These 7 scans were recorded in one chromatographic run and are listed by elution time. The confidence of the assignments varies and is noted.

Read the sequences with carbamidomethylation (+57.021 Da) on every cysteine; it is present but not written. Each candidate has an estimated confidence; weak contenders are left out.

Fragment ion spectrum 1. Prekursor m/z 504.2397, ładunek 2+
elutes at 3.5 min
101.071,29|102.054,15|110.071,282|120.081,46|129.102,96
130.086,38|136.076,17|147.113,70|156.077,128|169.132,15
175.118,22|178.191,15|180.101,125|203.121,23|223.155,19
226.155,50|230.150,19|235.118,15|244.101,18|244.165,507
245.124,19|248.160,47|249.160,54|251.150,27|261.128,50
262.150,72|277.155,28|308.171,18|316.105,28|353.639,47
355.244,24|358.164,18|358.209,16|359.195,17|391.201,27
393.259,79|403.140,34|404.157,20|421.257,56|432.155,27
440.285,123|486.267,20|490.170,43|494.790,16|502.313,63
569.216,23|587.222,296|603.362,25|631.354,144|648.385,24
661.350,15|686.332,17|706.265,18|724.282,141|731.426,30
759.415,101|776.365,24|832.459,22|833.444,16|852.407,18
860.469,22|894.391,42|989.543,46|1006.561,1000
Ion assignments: none made
Call: not identified
Observed mass: 1006.465 Da

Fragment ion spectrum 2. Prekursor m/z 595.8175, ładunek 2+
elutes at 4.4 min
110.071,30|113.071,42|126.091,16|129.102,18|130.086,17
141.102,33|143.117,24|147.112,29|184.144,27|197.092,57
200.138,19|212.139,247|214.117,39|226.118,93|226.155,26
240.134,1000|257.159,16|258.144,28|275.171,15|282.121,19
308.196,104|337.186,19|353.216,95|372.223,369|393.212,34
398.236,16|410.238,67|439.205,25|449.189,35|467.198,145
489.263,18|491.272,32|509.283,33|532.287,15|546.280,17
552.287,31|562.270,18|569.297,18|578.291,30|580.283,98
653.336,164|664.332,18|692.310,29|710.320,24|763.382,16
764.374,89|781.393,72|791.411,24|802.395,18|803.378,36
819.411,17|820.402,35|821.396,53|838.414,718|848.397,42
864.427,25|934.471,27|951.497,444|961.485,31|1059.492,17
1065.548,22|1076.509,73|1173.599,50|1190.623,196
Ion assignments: none made
Call: not identified
Observed mass: 1189.620 Da

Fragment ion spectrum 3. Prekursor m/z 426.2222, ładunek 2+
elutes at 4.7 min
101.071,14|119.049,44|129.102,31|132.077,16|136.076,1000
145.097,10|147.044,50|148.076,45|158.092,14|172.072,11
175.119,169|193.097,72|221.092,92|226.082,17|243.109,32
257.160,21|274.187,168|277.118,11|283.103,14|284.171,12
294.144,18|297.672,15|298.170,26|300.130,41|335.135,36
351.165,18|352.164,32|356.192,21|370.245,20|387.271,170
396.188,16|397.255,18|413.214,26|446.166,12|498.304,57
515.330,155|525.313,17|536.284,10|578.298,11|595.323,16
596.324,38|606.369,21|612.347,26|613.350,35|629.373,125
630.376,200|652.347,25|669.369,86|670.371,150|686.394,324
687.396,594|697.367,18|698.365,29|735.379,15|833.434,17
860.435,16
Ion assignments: none made
Call: unassigned
Observed mass: 850.430 Da

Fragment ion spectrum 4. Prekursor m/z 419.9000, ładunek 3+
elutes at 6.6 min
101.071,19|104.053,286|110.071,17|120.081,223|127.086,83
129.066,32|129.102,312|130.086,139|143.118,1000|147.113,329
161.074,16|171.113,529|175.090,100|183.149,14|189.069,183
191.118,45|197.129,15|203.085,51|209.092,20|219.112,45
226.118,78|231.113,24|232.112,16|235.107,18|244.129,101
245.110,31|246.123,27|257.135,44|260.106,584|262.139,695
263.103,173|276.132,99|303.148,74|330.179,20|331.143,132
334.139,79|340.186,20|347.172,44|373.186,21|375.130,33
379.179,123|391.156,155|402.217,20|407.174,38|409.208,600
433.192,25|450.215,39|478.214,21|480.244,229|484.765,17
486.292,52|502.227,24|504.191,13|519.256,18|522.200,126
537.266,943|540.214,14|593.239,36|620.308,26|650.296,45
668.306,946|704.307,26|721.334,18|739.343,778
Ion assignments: none made
Call: unidentified
Observed mass: 1256.678 Da

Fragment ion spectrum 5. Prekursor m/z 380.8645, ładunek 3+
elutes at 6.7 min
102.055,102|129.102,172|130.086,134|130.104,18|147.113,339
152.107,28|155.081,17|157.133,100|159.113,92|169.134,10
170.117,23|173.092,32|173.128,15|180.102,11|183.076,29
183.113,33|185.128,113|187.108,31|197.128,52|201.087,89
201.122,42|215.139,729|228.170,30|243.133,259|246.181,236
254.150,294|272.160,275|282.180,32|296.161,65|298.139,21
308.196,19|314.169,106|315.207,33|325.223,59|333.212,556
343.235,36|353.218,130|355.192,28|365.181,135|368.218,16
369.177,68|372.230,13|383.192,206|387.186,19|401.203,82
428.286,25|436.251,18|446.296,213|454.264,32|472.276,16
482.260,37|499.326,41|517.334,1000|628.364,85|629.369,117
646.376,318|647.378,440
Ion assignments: none made
Call: no confident match
Observed mass: 1139.572 Da

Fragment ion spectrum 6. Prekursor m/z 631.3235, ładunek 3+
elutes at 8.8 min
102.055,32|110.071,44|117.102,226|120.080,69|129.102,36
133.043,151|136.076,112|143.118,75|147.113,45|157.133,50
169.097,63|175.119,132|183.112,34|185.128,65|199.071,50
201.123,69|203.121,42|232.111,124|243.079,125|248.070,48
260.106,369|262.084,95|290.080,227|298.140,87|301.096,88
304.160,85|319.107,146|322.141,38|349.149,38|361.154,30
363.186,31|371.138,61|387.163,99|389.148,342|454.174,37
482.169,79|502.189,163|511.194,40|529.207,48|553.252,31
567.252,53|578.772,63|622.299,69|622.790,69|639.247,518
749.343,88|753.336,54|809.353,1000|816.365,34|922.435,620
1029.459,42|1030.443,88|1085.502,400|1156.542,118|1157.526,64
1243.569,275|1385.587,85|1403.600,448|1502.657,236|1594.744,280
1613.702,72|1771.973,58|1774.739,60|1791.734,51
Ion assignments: none made
Call: unknown
Observed mass: 1890.949 Da

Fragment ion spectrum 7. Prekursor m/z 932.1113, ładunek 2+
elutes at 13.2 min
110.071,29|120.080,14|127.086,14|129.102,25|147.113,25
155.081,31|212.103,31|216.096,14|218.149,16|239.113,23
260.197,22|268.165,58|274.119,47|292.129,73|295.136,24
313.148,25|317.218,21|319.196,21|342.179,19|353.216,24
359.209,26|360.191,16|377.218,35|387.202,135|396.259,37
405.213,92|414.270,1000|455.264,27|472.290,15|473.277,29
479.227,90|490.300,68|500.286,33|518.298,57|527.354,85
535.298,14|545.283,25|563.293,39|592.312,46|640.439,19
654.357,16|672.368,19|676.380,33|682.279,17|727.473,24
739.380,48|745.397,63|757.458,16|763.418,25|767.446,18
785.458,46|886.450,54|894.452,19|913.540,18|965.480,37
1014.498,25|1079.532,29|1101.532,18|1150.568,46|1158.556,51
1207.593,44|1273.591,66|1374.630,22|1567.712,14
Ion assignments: none made
Call: no reliable match
Observed mass: 1862.208 Da

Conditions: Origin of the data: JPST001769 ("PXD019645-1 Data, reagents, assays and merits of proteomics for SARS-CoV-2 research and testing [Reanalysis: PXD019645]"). The data also served to build spectral libraries for DIA and PRM assays of SARS-CoV-2 proteins. For digestion, trypsin was used. MS used: Orbitrap Fusion Lumos.